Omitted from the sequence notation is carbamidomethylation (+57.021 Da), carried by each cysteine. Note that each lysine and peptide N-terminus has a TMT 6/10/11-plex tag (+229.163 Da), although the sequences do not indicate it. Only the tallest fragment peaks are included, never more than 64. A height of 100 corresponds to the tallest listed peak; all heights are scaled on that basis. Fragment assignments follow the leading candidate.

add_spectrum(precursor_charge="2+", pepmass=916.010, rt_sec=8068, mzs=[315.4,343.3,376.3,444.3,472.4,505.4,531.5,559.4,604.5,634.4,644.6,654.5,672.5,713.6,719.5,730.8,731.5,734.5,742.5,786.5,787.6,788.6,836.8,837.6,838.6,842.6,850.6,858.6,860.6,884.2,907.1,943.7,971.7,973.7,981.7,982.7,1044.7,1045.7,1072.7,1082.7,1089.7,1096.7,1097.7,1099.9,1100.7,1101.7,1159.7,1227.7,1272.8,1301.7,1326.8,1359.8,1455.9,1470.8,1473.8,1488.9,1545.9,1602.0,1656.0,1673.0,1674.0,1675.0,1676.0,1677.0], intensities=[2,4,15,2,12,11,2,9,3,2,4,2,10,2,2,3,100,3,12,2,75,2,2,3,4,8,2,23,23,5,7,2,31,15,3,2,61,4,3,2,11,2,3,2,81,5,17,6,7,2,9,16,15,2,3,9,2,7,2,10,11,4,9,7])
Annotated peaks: {"y1": 376.3, "y2": 505.4, "y3": 634.4, "y4": 731.5, "y5": 860.6, "y6": 973.7, "y7": 1044.7, "y8": 1159.7, "y9": 1272.8, "y10": 1359.8, "y11": 1488.9, "b1": 343.3, "b2": 472.4, "b3": 559.4, "b4": 672.5, "b5": 787.6, "b6": 858.6, "b7": 971.7, "b8": 1100.7, "b10": 1326.8, "b11": 1455.9, "y4-H2O": 713.6, "y5-H2O": 842.6, "y11-H2O": 1470.8, "b4-H2O": 654.5, "b8-H2O": 1082.7, "a1": 315.4, "a3": 531.5, "a4": 644.6, "a7": 943.7, "a8": 1072.7, "prec-H2O++": 907.1, "b5 isotope": 788.6, "y7 isotope": 1045.7, "b8 isotope": 1101.7}
Top hit: LESLDALEPEEK, almost certain
Modifications: only the fixed ones
Backbone bonds with an ion: 11 of 11
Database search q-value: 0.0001
From protein: Kinesin-like protein KIF22 (KIF22, Q14807)
Protein positions: 560-571
Organism: Homo sapiens
Order not fixed by the main ion series: none

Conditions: This sample is of Homo sapiens origin. The sample: run type: fraction series; strain: Jurkat; material: cells; health: T-cell acute lymphoblastic leukemia cell line; time: 4 hours; tmt channels: vehicle (DMSO) x3, ALV1 1 µM, ALV2 1 µM; fraction: 12. The digestion used trypsin. The mass spectrometer used was Orbitrap Fusion Lumos, with CID as the fragmentation method. The fragment scans are low resolution (about ±0.5 m/z).